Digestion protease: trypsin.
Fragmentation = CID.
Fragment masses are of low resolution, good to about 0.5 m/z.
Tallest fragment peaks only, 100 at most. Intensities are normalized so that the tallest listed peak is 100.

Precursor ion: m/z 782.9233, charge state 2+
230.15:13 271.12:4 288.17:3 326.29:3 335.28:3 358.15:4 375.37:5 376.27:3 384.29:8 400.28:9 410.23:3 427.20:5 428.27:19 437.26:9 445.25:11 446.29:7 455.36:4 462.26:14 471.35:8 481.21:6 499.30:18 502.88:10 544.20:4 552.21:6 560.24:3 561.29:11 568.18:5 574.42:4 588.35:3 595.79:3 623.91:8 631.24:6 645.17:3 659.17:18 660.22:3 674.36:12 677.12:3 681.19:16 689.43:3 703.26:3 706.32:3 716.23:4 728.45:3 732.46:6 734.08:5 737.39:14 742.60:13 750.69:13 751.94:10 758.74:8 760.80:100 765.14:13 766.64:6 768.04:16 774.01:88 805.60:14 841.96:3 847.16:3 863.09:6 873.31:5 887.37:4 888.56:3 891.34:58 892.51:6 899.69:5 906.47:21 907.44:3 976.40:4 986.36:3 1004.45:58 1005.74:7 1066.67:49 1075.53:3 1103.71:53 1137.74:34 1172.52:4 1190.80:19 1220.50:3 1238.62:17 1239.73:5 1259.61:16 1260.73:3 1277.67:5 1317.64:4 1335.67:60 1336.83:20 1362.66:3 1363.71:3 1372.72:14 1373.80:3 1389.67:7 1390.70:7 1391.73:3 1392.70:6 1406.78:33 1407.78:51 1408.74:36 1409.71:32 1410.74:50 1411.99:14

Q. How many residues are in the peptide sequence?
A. Peptide length = 12 residues.

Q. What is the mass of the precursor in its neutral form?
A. Applying (m/z − 1.00728) × 2 yields 1563.832 Da.

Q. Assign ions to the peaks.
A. 288.17 (y2 +LR), 375.37 (y3 +S), 462.26 (y4 +S), 561.29 (y5 +V), 674.36 (y6 +L), 805.60 (y7 +M), 906.47 (y8 +T), 1066.67 (y9 +C(cam)), 1137.74 (y10 +A), 1238.62 (y11 +T), 428.27 (b2 +(tmt)-PT), 499.30 (b3 +A), 659.17 (b4 +C(cam)), 891.34 (b6 +TM), 1004.45 (b7 +L), 1103.71 (b8 +V), 1190.80 (b9 +S), 1277.67 (b10 +S), 1390.70 (b11 +L), 271.12 (y2-NH3), 358.15 (y3-NH3), 410.23 (b2-H2O), 481.21 (b3-H2O), 1172.52 (b9-H2O), 1259.61 (b10-H2O), 1372.72 (b11-H2O), 400.28 (a2), 471.35 (a3), 732.46 (a5), 774.01 (precursor-H2O 2+), 660.22 (b4 isotope), 892.51 (b6 isotope), 907.44 (y8 isotope), 1239.73 (y11 isotope), 1260.73 (b10-H2O isotope), 1373.80 (b11-H2O isotope), 1391.73 (b11 isotope)

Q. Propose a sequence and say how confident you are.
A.
  (tmt)-PTAC(cam)TMLVSSLR: 99%

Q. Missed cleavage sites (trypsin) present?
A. Zero.

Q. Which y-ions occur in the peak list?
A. y2, y3, y4, y5, y6, y7, y8, y9, y10 and y11.

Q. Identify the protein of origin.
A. Pyruvate carboxylase, mitochondrial (PC, P11498), residues 749 to 760.

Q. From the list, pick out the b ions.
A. b2, b3, b4, b6, b7, b8, b9, b10 and b11.